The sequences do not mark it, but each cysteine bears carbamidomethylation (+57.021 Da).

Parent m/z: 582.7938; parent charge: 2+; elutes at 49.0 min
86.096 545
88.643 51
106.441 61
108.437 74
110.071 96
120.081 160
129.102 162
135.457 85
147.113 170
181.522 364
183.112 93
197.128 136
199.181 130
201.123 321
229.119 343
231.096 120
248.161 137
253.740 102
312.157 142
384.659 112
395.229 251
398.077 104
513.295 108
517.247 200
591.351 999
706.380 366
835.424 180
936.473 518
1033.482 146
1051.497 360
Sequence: LDTEDPVFTK 99%
Modifications: none
Monoisotopic mass: 1163.5710 Da
Intensity explained: 79%
Cleavages seen: 8 of 9
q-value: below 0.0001
Measured neutral mass: 1163.573 Da
Identified fragments:
86.10	imm L/I
120.08	imm F
129.10	y1-H2O
147.11	y1
197.13	internal PV
201.12	a2
229.12	b2
231.10	internal TE
248.16	y2
312.16	b3-H2O
395.23	y3
517.25	y9-H2O^2
591.35	y5
706.38	y6
835.42	y7
936.47	y8
1033.48	y9-H2O
1051.50	y9

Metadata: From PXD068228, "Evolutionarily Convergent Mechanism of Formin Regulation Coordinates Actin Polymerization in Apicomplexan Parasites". The material is from Toxoplasma gondii ME49. Experimental condition: strain: ME49; extract: in-gel tryptic digest. Protease used: trypsin. Which instrument? Orbitrap Eclipse.